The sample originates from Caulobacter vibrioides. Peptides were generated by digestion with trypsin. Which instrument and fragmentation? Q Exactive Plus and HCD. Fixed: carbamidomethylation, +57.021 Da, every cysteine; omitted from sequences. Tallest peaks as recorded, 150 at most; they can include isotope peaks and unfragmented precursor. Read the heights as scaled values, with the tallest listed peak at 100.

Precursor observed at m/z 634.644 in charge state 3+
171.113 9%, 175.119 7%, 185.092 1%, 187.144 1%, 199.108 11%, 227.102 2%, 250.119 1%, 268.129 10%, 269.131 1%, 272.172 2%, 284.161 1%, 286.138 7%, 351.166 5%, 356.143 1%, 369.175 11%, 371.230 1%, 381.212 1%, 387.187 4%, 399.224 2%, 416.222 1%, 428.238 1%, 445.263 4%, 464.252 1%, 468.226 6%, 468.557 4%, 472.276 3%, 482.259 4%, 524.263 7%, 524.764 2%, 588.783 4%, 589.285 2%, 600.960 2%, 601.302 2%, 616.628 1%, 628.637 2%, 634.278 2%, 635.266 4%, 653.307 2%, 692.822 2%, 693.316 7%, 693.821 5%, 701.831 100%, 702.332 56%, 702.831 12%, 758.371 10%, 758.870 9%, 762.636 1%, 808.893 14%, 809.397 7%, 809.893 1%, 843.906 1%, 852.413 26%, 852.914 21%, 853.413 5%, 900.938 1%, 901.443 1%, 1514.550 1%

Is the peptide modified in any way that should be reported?
No, none.

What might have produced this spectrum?
  TPSTIPEESETGVEGGRR (confidence 99%)

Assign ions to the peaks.
a2 = 171.113; y1 = 175.119; int. PS = 185.092; b2 = 199.108; int. PE = 227.102; b3-H2O = 268.129; b3-H2O isotope = 269.131; b3 = 286.138; int. PEE = 356.143; b4-H2O = 369.175; b4 = 387.187; int. PSTI = 399.224; y8 2+ = 416.222; y4-NH3 = 428.238; y4 = 445.263; b5-H2O = 482.259; y10 2+ = 524.263; y10 2+ isotope = 524.764; y11 2+ = 588.783; y11 2+ isotope = 589.285; y17 3+ = 600.960; precursor-H2O 3+ = 628.637; y12 2+ = 653.307; y13-H2O 2+ = 692.822; y13-NH3 2+ = 693.316; y13-NH3 2+ isotope = 693.821; y13 2+ = 701.831; y13 2+ isotope = 702.332; y13 2+ 2nd isotope = 702.831; y14 2+ = 758.371; y14 2+ isotope = 758.870; y15 2+ = 808.893; y15 2+ isotope = 809.397; y15 2+ 2nd isotope = 809.893; y16-NH3 2+ = 843.906; y16 2+ = 852.413; y16 2+ isotope = 852.914; y16 2+ 2nd isotope = 853.413; y17 2+ = 900.938; y17 2+ isotope = 901.443